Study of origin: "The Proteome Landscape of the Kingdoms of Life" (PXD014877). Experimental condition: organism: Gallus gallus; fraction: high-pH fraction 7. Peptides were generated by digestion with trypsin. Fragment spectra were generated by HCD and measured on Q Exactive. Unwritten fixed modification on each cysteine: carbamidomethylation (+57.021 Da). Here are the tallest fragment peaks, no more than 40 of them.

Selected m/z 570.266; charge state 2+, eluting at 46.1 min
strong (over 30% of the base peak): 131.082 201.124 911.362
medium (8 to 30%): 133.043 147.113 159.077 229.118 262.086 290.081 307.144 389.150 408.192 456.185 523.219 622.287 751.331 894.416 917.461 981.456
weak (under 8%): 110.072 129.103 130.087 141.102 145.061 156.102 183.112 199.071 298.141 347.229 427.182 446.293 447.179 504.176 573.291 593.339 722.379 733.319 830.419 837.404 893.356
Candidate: SASGDEM[Oxidation]VSLK (0.99)
PTMs: oxidation on M7; Chemical formula: C45H78N12O20S; Matched intensity: 25%; Cleavages seen: 7 of 10; Peptide ends: one end was not made by the enzyme; Order not shown by the fragments: S1-A2, S3-G4, S9-L10
Marked peaks:
129.103	y_1-H2O
130.087	y_1-NH3
131.082	a_2
147.113	y_1
159.077	b_2
347.229	y_3
446.293	y_4
593.339	y_5
722.379	y_6
837.404	y_7
917.461	y_9-CH4SO
981.456	y_9